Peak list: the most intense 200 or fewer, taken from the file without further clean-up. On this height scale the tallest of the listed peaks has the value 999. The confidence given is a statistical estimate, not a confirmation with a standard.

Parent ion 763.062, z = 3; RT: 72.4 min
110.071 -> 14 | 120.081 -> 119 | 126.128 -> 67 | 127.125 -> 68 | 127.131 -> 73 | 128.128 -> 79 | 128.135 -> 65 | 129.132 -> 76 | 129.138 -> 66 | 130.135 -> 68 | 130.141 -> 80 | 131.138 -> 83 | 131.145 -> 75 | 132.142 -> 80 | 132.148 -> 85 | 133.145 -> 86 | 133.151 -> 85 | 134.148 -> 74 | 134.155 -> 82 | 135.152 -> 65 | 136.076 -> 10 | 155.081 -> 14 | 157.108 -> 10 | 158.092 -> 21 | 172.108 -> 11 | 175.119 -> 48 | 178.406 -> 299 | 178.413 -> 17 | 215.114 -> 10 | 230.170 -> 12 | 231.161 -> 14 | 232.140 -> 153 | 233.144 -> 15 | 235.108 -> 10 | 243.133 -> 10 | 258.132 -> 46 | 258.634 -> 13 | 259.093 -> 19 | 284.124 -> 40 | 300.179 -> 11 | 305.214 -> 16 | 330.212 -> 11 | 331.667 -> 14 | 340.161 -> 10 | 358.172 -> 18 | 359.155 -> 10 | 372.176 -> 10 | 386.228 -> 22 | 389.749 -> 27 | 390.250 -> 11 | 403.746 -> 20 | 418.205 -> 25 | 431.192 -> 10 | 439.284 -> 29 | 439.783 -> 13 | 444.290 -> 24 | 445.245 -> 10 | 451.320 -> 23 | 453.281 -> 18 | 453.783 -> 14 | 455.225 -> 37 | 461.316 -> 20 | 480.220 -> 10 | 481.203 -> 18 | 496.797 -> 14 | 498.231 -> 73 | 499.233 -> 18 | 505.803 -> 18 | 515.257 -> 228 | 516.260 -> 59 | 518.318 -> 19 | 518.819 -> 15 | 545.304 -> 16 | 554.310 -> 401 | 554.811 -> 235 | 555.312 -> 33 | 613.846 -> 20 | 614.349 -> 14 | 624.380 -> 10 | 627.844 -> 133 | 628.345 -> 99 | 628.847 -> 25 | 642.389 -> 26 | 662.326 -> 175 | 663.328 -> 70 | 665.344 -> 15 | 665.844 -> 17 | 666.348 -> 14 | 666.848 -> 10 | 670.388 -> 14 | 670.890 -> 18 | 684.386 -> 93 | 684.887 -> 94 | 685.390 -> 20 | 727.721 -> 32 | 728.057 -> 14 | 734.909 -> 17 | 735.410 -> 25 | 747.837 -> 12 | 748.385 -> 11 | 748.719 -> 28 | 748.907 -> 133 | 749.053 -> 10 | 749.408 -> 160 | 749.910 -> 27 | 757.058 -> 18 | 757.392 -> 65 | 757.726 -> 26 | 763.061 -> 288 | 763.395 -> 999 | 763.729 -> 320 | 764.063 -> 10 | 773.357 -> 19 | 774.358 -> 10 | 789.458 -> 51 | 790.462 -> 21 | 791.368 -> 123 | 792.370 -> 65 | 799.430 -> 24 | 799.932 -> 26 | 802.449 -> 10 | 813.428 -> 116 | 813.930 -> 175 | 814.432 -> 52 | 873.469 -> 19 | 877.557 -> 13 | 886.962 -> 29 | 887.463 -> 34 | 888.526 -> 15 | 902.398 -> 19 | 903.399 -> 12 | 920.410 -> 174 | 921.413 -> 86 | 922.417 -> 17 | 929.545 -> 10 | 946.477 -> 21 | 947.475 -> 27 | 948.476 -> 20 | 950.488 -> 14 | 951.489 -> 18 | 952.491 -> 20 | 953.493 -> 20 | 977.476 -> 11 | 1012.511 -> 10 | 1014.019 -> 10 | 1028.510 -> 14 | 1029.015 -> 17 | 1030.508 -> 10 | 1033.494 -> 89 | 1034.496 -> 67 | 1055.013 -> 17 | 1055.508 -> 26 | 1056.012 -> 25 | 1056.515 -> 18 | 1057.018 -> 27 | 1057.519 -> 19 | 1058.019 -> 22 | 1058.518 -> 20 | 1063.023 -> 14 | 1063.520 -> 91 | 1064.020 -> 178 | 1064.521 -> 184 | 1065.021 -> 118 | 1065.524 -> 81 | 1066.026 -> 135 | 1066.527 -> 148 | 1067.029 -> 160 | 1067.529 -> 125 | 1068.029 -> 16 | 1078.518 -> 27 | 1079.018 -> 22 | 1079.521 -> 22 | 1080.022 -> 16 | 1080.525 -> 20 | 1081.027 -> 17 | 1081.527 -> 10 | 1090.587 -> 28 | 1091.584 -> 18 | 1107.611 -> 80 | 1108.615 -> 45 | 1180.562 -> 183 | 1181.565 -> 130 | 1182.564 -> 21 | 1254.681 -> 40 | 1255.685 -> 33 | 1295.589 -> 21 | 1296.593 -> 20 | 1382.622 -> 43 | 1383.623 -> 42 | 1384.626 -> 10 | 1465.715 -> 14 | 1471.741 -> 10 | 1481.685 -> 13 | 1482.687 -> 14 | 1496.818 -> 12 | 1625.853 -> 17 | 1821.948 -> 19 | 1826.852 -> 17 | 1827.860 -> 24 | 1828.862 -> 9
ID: (tmtpro)-RPTFVSDFLEEFPGEGR
How sure: secure, 99%
Formula: C98[13C]7H156N24[15N]2O31
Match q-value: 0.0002
Species: Homo sapiens
Measured neutral mass: 2286.164 Da
Stretches of unproven order: P2-T3, G14-E15
Fragment annotation: y1 +R (175.119); y2 +G (232.140); y4 +GE (418.205); y5 +P (515.257); y5^2 (258.132); y6 +F (662.326); y6^2 (331.667); y7 +E (791.368); y8 +E (920.410); y9 +L (1033.494); y10 +F (1180.562); y11 +D (1295.589); y12 +S (1382.622); y13 +V (1481.685); y16 +PTF (1826.852); b1 +(tmtpro)-R (461.316); b1^2 (231.161); b3^2 +PT (330.212); b4^2 +F (403.746); b5^2 +V (453.281); b6^2 +S (496.797); b7 +D (1107.611); b7^2 (554.310); b8 +F (1254.681); b8^2 (627.844); b9^2 +L (684.386); b10 +E (1496.818); b10^2 (748.907); b11 +E (1625.853); b11^2 (813.428); b12^2 +F (886.962); y1-18 (157.108); y1-17 (158.092); y2-17 (215.114); y5-17 (498.231); y7-18 (773.357); y8-18 (902.398); b3-17 (642.389); b4-17 (789.458); b5-17 (888.526); b7-17 (1090.587); b7-18^2 (545.304); precursor-18^3 (757.058); precursor-17^3 (757.392); precursor^3 (763.061); internal-PG (155.081); internal-LE (243.133); internal-EE (259.093); internal-PGE (284.124); internal-LEE (372.176); internal-EFPG (431.192); internal-PTFV (445.245); immonium F (120.081); cleaved tag (305.214); tag reporter (126.128); tag reporter (127.125); tag reporter (127.131); tag reporter (128.128); tag reporter (128.135); tag reporter (129.132); tag reporter (129.138); tag reporter (130.135); tag reporter (130.141); tag reporter (131.138); tag reporter (131.145); tag reporter (132.142); tag reporter (132.148); tag reporter (133.145); tag reporter (133.151); tag reporter (134.148); tag reporter (134.155); tag reporter (135.152); y2 13C (233.144); y5^2 13C (258.634); b5^2 13C (453.783); y5-17 13C (499.233); y5 13C (516.260); b7^2 13C (554.811); b7^2 13C2 (555.312); b8^2 13C (628.345); b8^2 13C2 (628.847); y6 13C (663.328); b9^2 13C (684.887); b9^2 13C2 (685.390); b10^2 13C (749.408); b10^2 13C2 (749.910); precursor-17^3 13C (757.726); y7-18 13C (774.358); b4-17 13C (790.462); y7 13C (792.370); b11^2 13C (813.930); b11^2 13C2 (814.432); b12^2 13C (887.463); y8-18 13C (903.399); y8 13C (921.413); y8 13C2 (922.417); y9 13C (1034.496); b7-17 13C (1091.584); b7 13C (1108.615); y10 13C (1181.565); y10 13C2 (1182.564); b8 13C (1255.685); y11 13C (1296.593); y12 13C (1383.623); y12 13C2 (1384.626); y13 13C (1482.687); y16 13C (1827.860); y16 13C2 (1828.862)

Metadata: Sample species: Homo sapiens. The digestion used trypsin. Recorded with HCD fragmentation (instrument: Orbitrap Fusion Lumos).